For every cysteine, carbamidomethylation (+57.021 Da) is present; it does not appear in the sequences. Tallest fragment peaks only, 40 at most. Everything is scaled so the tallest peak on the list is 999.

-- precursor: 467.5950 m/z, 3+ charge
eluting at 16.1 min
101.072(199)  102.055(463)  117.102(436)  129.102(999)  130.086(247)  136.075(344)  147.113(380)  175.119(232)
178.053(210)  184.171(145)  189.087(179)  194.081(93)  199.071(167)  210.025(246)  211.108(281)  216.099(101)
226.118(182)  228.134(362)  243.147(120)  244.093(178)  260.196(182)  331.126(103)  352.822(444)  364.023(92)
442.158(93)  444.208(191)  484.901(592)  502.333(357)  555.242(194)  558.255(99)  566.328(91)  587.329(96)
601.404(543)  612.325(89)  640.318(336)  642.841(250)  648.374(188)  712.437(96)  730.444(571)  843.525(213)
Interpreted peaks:
y1 147.113
y2 260.196
y4 502.333
y5 601.404
y6 730.444
y7 843.525
y10++ 587.329
b2 228.134
b4 444.208
b5 558.255
y1-H2O 129.102
y1-NH3 130.086
y6-H2O 712.437
y11-NH3++ 642.841
b2-NH3 211.108
int. DTN 331.126
immonium Q 101.072
immonium E 102.055
Top candidate: VQDTNLEVNKLK
Probability: 99%
Could also be: none
PTMs: none
Share of listed intensity explained: 54%
From protein: Testis-specific gene 10 protein (TSGA10, Q9BZW7)
Order not fixed by the main ion series: V1-Q2, D3-T4, N9-K10

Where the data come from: The sample comes from Homo sapiens. Sample details: material: ejaculated spermatozoa. The protease used was trypsin. Tandem mass spectra were obtained by HCD.